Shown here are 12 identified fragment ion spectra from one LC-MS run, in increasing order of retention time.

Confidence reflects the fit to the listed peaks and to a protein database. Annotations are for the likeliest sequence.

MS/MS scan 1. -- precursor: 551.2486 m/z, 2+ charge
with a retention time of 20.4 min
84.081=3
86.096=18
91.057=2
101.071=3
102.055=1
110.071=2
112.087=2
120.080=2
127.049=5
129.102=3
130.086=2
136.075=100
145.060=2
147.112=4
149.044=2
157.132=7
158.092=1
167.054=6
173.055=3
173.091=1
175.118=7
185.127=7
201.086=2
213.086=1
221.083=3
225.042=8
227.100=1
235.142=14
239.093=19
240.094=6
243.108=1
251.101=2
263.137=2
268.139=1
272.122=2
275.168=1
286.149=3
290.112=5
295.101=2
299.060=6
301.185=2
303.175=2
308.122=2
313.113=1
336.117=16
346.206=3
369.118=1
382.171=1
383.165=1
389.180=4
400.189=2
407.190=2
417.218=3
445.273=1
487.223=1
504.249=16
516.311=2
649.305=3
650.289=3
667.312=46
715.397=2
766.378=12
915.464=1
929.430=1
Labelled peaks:
| m/z | ion |
|---|---|
| 101.071 | imm. Q |
| 112.087 | imm. R-NH3 |
| 136.075 | imm. Y |
| 145.060 | a2 |
| 158.092 | y1-NH3 |
| 173.055 | b2 |
| 175.118 | y1 |
| 235.142 | internal YV-CO |
| 243.108 | internal NQ |
| 251.101 | internal YS |
| 263.137 | internal YV |
| 286.149 | y2-NH3 |
| 303.175 | y2 |
| 308.122 | a3 |
| 336.117 | b3 |
| 400.189 | y3-NH3 |
| 417.218 | y3 |
| 487.223 | y4-NH3 |
| 504.249 | y4 |
| 649.305 | y5-H2O |
| 650.289 | y5-NH3 |
| 667.312 | y5 |
| 766.378 | y6 |
Putative peptide: GDYVYSNQR (99%)
Modified residues: none
Monoisotopic mass: 1100.4887 Da
Precursor error: -5.5 ppm
Cleavage: one end was not made by the enzyme

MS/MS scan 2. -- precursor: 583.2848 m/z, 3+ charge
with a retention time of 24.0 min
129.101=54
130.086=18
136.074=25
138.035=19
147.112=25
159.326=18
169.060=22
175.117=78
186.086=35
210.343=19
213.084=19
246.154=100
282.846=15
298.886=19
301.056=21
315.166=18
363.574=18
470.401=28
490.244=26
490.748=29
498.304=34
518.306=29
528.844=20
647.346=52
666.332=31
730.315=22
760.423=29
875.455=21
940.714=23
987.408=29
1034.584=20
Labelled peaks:
| m/z | ion |
|---|---|
| 175.117 | y1 |
| 315.166 | y5-H2O++ |
| 518.306 | y4 |
| 647.346 | y5 |
| 730.315 | b6 |
| 760.423 | y6 |
| 875.455 | y7 |
| 987.408 | b9 |
Putative peptide: MDRTPEAADIEQSKR at M+1 (90%)
Modified residues: none
Monoisotopic mass: 1745.8366 Da

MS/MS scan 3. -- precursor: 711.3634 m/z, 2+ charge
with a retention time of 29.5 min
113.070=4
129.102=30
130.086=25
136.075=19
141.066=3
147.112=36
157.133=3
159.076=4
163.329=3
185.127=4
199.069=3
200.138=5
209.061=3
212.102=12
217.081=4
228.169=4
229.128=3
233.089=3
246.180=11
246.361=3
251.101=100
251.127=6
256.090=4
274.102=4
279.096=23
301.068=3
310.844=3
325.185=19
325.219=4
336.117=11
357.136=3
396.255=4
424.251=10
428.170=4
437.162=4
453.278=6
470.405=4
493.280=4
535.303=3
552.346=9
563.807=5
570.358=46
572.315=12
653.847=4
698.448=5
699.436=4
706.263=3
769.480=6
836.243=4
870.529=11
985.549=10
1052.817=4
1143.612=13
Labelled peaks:
| m/z | ion |
|---|---|
| 129.102 | y1-H2O |
| 130.086 | y1-NH3 |
| 136.075 | imm. Y |
| 141.066 | internal GT-H2O |
| 147.112 | y1 |
| 159.076 | internal GT |
| 199.069 | internal TD-H2O |
| 200.138 | internal AK |
| 212.102 | internal PN |
| 217.081 | internal TD |
| 228.169 | y2-H2O |
| 246.180 | y2 |
| 251.101 | a2 |
| 256.090 | internal GTD-H2O |
| 274.102 | internal GTD |
| 279.096 | b2 |
| 325.185 | internal PNL |
| 336.117 | b3 |
| 424.251 | internal PNLV |
| 437.162 | b4 |
| 453.278 | internal KPNL |
| 493.280 | y9++ |
| 535.303 | y10-NH3++ |
| 563.807 | y11-NH3++ |
| 570.358 | y5 |
| 572.315 | y11++ |
| 653.847 | y12++ |
| 698.448 | y6 |
| 706.263 | b7-H2O |
| 769.480 | y7 |
| 870.529 | y8 |
| 985.549 | y9 |
| 1143.612 | y11 |
Putative peptide: DYGTDTAKPNLVK (99%)
Modified residues: none
Monoisotopic mass: 1420.7198 Da
Precursor error: -5.3 ppm
Cleavage: one end was not made by the enzyme

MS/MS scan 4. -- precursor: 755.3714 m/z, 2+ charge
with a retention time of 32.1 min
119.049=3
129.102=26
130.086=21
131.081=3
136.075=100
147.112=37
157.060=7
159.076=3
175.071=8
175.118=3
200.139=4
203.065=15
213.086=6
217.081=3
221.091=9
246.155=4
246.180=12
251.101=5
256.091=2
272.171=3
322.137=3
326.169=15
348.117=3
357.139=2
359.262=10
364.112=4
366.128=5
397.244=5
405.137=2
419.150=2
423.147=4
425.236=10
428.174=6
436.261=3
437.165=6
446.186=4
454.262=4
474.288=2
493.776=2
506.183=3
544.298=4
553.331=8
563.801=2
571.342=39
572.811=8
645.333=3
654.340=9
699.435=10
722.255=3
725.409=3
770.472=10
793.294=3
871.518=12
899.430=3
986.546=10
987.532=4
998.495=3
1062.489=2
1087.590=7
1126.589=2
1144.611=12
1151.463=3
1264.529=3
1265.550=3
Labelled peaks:
| m/z | ion |
|---|---|
| 129.102 | y1-H2O |
| 130.086 | y1-NH3 |
| 131.081 | internal GT-CO |
| 136.075 | imm. Y |
| 147.112 | y1 |
| 159.076 | internal GT |
| 175.071 | a2 |
| 200.139 | internal AK |
| 203.065 | b2 |
| 213.086 | internal PN[Deamidated] |
| 217.081 | internal TD |
| 221.091 | internal YG |
| 246.180 | y2 |
| 322.137 | internal YGT |
| 326.169 | internal PN[Deamidated]L |
| 348.117 | b3-H2O |
| 359.262 | y3 |
| 366.128 | b3 |
| 405.137 | b4-H2O |
| 423.147 | b4 |
| 425.236 | internal PN[Deamidated]LV |
| 436.261 | y8++ |
| 437.165 | internal DYGT |
| 454.262 | internal KPN[Deamidated]L |
| 474.288 | y4 |
| 493.776 | y9++ |
| 506.183 | b5-H2O |
| 544.298 | y10++ |
| 563.801 | y11-H2O++ |
| 571.342 | y5 |
| 572.811 | y11++ |
| 645.333 | y12-H2O++ |
| 654.340 | y12++ |
| 699.435 | y6 |
| 722.255 | b7-H2O |
| 770.472 | y7 |
| 793.294 | b8-H2O |
| 871.518 | y8 |
| 986.546 | y9 |
| 1087.590 | y10 |
| 1144.611 | y11 |
Putative peptide: SDYGTDTAKPN[Deamidated]LVK (99%)
Modified residues: deamidation on N11
Monoisotopic mass: 1508.7359 Da
Precursor error: -5.0 ppm

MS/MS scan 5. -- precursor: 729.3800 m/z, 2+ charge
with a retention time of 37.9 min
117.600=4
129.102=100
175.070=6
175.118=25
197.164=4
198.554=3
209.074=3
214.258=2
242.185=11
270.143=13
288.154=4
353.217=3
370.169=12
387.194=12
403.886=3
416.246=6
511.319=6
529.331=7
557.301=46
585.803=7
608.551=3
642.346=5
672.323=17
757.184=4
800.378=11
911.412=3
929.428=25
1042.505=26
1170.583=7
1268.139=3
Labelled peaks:
| m/z | ion |
|---|---|
| 175.070 | b2 |
| 175.118 | y1 |
| 242.185 | internal LK |
| 270.143 | b3-H2O |
| 288.154 | b3 |
| 370.169 | y3-NH3 |
| 387.194 | y3 |
| 416.246 | b4 |
| 511.319 | b5-H2O |
| 529.331 | b5 |
| 557.301 | y5 |
| 585.803 | y10++ |
| 642.346 | y11++ |
| 672.323 | y6 |
| 800.378 | y7 |
| 911.412 | y8-H2O |
| 929.428 | y8 |
| 1042.505 | y9 |
| 1170.583 | y10 |
Putative peptide: SSLKIEQN[Deamidated]GLPDR (99%)
Modified residues: deamidation on N8
Monoisotopic mass: 1456.7522 Da
Precursor error: -4.6 ppm

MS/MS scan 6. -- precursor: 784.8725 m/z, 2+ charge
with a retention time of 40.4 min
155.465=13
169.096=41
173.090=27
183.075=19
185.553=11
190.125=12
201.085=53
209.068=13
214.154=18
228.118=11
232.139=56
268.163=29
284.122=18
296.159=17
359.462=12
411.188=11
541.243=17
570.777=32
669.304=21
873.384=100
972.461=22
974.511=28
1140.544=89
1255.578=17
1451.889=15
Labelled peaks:
| m/z | ion |
|---|---|
| 169.096 | internal PA |
| 173.090 | a2 |
| 183.075 | b2-H2O |
| 201.085 | b2 |
| 232.139 | y2 |
| 268.163 | internal PAV |
| 284.122 | internal DPA |
| 296.159 | b3-H2O |
| 411.188 | b4-H2O |
| 541.243 | y5 |
| 570.777 | y11++ |
| 669.304 | y6 |
| 873.384 | y8 |
| 972.461 | y9 |
| 1140.544 | y11 |
| 1255.578 | y12 |
Putative peptide: EAIDPAVGFQGHN[Deamidated]GR (99%)
Modified residues: deamidation on N13
Monoisotopic mass: 1567.7379 Da
Precursor error: -4.8 ppm

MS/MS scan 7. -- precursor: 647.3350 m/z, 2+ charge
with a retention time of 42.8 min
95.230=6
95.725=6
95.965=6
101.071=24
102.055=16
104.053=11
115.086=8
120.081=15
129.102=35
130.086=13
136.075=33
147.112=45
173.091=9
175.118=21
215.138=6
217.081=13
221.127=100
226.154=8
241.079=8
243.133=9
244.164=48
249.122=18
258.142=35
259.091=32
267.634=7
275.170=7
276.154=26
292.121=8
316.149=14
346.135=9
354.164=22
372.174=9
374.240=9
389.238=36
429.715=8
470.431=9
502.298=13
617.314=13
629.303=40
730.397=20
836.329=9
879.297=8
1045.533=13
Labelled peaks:
| m/z | ion |
|---|---|
| 101.071 | imm. Q |
| 102.055 | imm. E |
| 120.081 | imm. F |
| 129.102 | y1-H2O |
| 130.086 | y1-NH3 |
| 147.112 | y1 |
| 221.127 | a2 |
| 249.122 | b2 |
| 258.142 | y2-NH3 |
| 275.170 | y2 |
| 316.149 | internal SEV |
| 374.240 | y3 |
| 502.298 | y4 |
| 617.314 | y5 |
| 730.397 | y6 |
| 1045.533 | y9 |
Putative peptide: TFSEVLN[Deamidated]QVQK (98%)
Modified residues: deamidation on N7
Monoisotopic mass: 1292.6612 Da
Precursor error: -4.5 ppm

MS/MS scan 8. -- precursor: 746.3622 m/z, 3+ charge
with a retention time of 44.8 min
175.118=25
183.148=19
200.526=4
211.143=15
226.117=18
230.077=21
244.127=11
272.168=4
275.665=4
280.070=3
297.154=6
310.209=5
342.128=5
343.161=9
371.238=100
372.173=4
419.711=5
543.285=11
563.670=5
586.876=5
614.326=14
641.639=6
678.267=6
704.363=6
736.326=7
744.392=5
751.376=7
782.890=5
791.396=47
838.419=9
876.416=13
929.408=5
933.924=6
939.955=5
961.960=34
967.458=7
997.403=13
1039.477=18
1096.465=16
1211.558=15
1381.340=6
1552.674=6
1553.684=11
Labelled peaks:
| m/z | ion |
|---|---|
| 175.118 | y1 |
| 183.148 | internal PI-CO |
| 211.143 | internal PI |
| 244.127 | internal DK |
| 297.154 | b3-H2O |
| 371.238 | y3 |
| 419.711 | y8++ |
| 543.285 | y5 |
| 614.326 | y6 |
| 641.639 | y18+++ |
| 678.267 | b6 |
| 751.376 | y7 |
| 838.419 | y8 |
| 876.416 | b17++ |
| 933.924 | b18++ |
| 961.960 | y18++ |
| 967.458 | y9 |
Putative peptide: ADKPEDPATPIIESHAGDPVR, carrying a sodium ion in place of a proton (+21.982 Da) at an undetermined site (90%)

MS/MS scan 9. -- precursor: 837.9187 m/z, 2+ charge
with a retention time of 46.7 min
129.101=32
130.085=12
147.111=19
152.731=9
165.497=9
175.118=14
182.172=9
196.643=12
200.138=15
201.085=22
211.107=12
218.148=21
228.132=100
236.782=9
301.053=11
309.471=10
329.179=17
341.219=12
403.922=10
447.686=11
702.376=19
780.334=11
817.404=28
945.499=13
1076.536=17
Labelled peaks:
| m/z | ion |
|---|---|
| 129.101 | y1-H2O |
| 130.085 | y1-NH3 |
| 147.111 | y1 |
| 200.138 | a2 |
| 211.107 | b2-NH3 |
| 218.148 | y2 |
| 228.132 | b2 |
| 329.179 | y3-NH3 |
| 341.219 | b3 |
| 702.376 | y6 |
| 817.404 | y7 |
| 945.499 | y8 |
| 1076.536 | y9 |
Putative peptide: LNLEEMKN[Deamidated]NLEQAK (90%)
Modified residues: deamidation on N8
Monoisotopic mass: 1673.8294 Da
Precursor error: -3.9 ppm

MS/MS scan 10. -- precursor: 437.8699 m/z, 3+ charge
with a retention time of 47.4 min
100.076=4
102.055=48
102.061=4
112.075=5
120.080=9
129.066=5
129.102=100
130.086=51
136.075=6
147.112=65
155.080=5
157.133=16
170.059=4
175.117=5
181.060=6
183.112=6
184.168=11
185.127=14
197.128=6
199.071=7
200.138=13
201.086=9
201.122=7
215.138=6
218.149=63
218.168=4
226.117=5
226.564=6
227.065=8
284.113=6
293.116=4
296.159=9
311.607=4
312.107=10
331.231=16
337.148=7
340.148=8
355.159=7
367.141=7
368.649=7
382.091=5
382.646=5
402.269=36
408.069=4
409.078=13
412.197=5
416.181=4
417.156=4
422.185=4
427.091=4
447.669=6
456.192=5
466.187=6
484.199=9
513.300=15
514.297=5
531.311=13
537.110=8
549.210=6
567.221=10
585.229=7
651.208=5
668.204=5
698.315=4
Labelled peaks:
| m/z | ion |
|---|---|
| 102.055 | imm. E |
| 129.102 | y1-H2O |
| 130.086 | y1-NH3 |
| 147.112 | y1 |
| 200.138 | y2-H2O |
| 201.122 | y2-NH3 |
| 218.149 | y2 |
| 331.231 | y3 |
| 402.269 | y4 |
| 408.069 | b3-H2O |
| 513.300 | y5-H2O |
| 531.311 | y5 |
| 537.110 | b4-H2O |
| 668.204 | b5 |
Putative peptide: EDKEILEALAK, carrying an iron(III) ion in place of three protons (+52.911 Da) at an undetermined site (90%)

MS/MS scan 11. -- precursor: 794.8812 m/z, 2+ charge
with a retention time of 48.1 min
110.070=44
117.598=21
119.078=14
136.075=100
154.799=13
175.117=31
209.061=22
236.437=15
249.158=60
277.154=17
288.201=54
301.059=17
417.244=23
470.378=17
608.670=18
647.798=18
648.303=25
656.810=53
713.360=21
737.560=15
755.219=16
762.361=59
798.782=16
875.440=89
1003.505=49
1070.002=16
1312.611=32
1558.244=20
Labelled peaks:
| m/z | ion |
|---|---|
| 110.070 | imm. H |
| 136.075 | imm. Y |
| 175.117 | y1 |
| 249.158 | a2 |
| 277.154 | b2 |
| 288.201 | y2 |
| 417.244 | y3 |
| 647.798 | y11-H2O++ |
| 648.303 | y11-NH3++ |
| 656.810 | y11++ |
| 762.361 | y6 |
| 875.440 | y7 |
| 1003.505 | y8 |
| 1312.611 | y11 |
Putative peptide: YLN[Deamidated]GHQLTEDEIR (90%)
Modified residues: deamidation on N3
Monoisotopic mass: 1587.7529 Da
Precursor error: -3.2 ppm

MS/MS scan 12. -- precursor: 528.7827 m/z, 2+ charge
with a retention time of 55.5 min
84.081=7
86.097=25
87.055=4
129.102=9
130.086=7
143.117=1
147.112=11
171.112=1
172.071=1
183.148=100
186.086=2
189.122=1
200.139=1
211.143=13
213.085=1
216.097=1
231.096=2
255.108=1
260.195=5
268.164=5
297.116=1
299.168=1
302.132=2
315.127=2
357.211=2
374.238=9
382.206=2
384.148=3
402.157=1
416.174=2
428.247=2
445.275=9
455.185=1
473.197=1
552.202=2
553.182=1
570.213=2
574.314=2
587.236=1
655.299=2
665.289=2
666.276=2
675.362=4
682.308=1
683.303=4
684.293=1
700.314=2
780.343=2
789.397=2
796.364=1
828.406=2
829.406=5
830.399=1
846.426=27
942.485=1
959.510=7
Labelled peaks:
| m/z | ion |
|---|---|
| 84.081 | imm. K-NH3 |
| 86.097 | imm. L/I |
| 87.055 | imm. N |
| 129.102 | y1-H2O |
| 130.086 | y1-NH3 |
| 143.117 | internal IG-CO |
| 147.112 | y1 |
| 171.112 | internal IG |
| 172.071 | internal GN |
| 183.148 | a2 |
| 186.086 | internal AN |
| 211.143 | b2 |
| 213.085 | internal TE-H2O |
| 216.097 | internal NT |
| 231.096 | internal TE |
| 260.195 | y2 |
| 268.164 | b3 |
| 297.116 | internal EAN-H2O |
| 299.168 | internal ANL |
| 302.132 | internal TEA |
| 315.127 | internal EAN |
| 357.211 | y3-NH3 |
| 374.238 | y3 |
| 382.206 | b4 |
| 402.157 | internal GNTE |
| 416.174 | internal NTEA |
| 428.247 | y4-NH3 |
| 445.275 | y4 |
| 574.314 | y5 |
| 675.362 | y6 |
| 780.343 | b8-NH3 |
| 829.406 | y8-NH3 |
| 846.426 | y8 |
| 942.485 | y9-NH3 |
| 959.510 | y9 |
Putative peptide: PIGNTEANLK (99%)
Modified residues: none
Monoisotopic mass: 1055.5611 Da
Precursor error: -9.7 ppm
Cleavage: one end was not made by the enzyme

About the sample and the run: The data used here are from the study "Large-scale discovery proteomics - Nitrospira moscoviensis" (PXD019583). Taxon: Nitrospira moscoviensis. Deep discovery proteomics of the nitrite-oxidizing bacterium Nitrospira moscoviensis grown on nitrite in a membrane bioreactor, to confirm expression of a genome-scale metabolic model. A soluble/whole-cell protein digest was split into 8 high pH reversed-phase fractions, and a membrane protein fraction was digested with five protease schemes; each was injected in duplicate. Conditions of this sample: run type: fraction series; strain: M-1; genome: NZ_CP011801.1; material: cells; medium: NOB mineral salts medium with nitrite; setting: membrane bioreactor, steady state; extract: soluble protein fraction, high pH reversed-phase fractionated; fraction: high pH fraction 2. Cleaved with trypsin. The experiment used Q Exactive as its mass spectrometer.